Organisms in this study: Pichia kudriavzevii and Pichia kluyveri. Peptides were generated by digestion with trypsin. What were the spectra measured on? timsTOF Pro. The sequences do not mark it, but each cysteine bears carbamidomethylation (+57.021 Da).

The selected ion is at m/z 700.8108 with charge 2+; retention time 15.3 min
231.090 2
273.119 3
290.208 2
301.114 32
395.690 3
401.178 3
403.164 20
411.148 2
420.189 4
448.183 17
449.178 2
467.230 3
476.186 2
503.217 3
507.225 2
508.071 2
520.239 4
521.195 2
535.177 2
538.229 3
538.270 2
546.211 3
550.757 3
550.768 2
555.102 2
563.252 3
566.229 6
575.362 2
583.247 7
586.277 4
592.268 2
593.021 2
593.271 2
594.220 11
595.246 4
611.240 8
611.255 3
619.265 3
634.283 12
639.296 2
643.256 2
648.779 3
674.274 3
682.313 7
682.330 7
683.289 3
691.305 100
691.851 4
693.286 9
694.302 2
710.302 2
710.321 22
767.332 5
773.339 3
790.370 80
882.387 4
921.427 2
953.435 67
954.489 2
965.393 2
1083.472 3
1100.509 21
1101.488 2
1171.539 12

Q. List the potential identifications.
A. DNAFYVGNTDER
Confidence: 0.99

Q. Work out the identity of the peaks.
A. a3 at 273.119, b3 at 301.114, y7^2 at 395.690, y3-H2O at 401.178, a4 at 420.189, b4 at 448.183, internal FYVG at 467.230, y4-NH3 at 503.217, y4 at 520.239, y9^2 at 550.757, y10^2 at 586.277, b5-NH3 at 594.220, b5 at 611.240, y5 at 634.283, y6-NH3 at 674.274, y6 at 691.305, b6-NH3 at 693.286, b6 at 710.321, b7 at 767.332, y7-NH3 at 773.339, y7 at 790.370, y8 at 953.435, b9-NH3 at 965.393, y9-NH3 at 1083.472, y9 at 1100.509, y10 at 1171.539

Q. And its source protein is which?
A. 1,3-beta-glucanosyltransferase (JL09_g4726, A0A099NVX7, Pichia kudriavzevii), residues 27 to 38; the same sequence is also encoded elsewhere (other genes: 1).

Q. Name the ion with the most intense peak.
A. m/z 691.305 is labelled y6, which refers to the last 6 residues (GNTDER), charge 1+.

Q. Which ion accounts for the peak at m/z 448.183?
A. At m/z 448.183: b4, corresponding to the first 4 residues (DNAF), charge 1+.